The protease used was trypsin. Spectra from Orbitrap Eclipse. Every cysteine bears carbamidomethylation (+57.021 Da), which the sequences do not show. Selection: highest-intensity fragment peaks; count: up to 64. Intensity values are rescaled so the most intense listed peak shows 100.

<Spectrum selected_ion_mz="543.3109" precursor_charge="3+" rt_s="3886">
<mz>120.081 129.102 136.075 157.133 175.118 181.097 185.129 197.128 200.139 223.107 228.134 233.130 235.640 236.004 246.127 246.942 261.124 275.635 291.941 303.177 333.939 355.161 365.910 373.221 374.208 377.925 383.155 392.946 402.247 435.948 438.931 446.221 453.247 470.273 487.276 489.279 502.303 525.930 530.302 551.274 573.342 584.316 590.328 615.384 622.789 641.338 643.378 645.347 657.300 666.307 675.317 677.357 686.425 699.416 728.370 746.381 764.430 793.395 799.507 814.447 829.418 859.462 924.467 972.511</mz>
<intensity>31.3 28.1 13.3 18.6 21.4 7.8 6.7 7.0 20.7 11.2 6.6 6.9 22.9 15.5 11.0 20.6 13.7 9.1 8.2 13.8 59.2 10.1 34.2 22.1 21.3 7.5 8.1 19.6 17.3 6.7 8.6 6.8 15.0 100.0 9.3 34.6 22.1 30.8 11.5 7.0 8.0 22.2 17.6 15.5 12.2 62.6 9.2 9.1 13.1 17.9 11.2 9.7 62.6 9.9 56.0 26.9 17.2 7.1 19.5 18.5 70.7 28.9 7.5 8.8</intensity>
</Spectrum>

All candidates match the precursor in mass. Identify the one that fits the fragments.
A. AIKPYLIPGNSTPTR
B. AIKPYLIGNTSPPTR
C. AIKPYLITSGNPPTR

C, that is, AIKPYLITSGNPPTR. Ion matches (b and y): 7 for A, 9 for B and 12 for C.

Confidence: 99%
Labelled peaks: 136.075 = immonium Y; 157.133 = a(2); 175.118 = y(1); 185.129 = b(2); 197.128 = b(4)-NH3^2; 233.130 = int PY-CO; 235.640 = y(4)^2; 261.124 = int PY; 373.221 = y(3); 374.208 = int PYL; 453.247 = y(4)-NH3; 470.273 = y(4); 502.303 = int IKPY; 573.342 = b(5); 584.316 = y(5); 641.338 = y(6); 686.425 = b(6); 728.370 = y(7); 799.507 = b(7); 829.418 = y(8)
Apparently also in the isolation window: EGDVLVHHPYDSFSTSVQR, charge 4, m/z 544.01; its peaks: 303.177 = y(2); 402.247 = y(3); 489.279 = y(4); 590.328 = y(5); 677.357 = y(6)